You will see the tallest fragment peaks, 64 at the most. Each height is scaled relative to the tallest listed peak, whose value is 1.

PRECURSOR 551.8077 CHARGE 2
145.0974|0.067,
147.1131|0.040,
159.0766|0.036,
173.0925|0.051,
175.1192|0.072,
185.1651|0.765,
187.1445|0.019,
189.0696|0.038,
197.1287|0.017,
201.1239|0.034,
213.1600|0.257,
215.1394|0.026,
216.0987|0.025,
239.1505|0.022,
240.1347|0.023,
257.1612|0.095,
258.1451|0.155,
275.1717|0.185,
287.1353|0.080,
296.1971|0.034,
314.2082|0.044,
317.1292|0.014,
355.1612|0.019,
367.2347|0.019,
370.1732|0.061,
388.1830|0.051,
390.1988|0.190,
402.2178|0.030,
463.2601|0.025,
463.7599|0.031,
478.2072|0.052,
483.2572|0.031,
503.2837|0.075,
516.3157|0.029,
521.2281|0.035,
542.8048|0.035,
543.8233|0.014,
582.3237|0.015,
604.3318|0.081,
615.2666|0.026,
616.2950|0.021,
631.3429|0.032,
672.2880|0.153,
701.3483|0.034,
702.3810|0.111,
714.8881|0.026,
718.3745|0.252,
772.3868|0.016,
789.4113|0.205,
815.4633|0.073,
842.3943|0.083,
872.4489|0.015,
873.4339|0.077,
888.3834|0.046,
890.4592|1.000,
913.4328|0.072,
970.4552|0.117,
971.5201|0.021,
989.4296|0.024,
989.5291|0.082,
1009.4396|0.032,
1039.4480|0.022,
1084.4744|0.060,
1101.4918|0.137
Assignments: 145.0974 int(TA-CO), 147.1131 y1+, 173.0925 int(TA), 185.1651 a2+, 187.1445 int(TI-CO), 197.1287 int(TI-H2O), 201.1239 int(VT), 213.1600 b2+, 215.1394 int(TI), 216.0987 int(NT), 257.1612 y2-H2O+, 258.1451 y2-NH3+, 275.1717 y2+, 287.1353 int(TAN), 296.1971 b3-H2O+, 314.2082 b3+, 367.2347 b4-H2O+, 388.1830 int(TANT), 390.1988 y3+, 503.2837 y4+, 542.8048 p-H2O++, 582.3237 b6-H2O+, 604.3318 y5+, 701.3483 y6-NH3+, 718.3745 y6+, 772.3868 y7-NH3+, 789.4113 y7+, 872.4489 y8-H2O+, 873.4339 y8-NH3+, 890.4592 y8+, 971.5201 y9-H2O+, 989.5291 y9+
Putative peptide: LVTANTIDQK [0.99]
Modifications: none | Mass error: -1.9 ppm | Share of listed intensity explained: 72% | Cleavages seen: 9 of 9 | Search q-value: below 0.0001 | Protein: Lymphocyte-specific helicase (Hells, Q60848) | Species: Mus musculus | Neutral mass: 1101.601 Da

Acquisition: The sample originates from Mus musculus. Recorded for this sample: material: RNA pull-down eluate from differentiated neuronal cell lysate; extract: desthiobiotinylated RNA affinity purification. Peptides were generated by digestion with trypsin. Which instrument? Q Exactive HF. Fragments with a clear isotope pattern were recalculated as singly charged ions.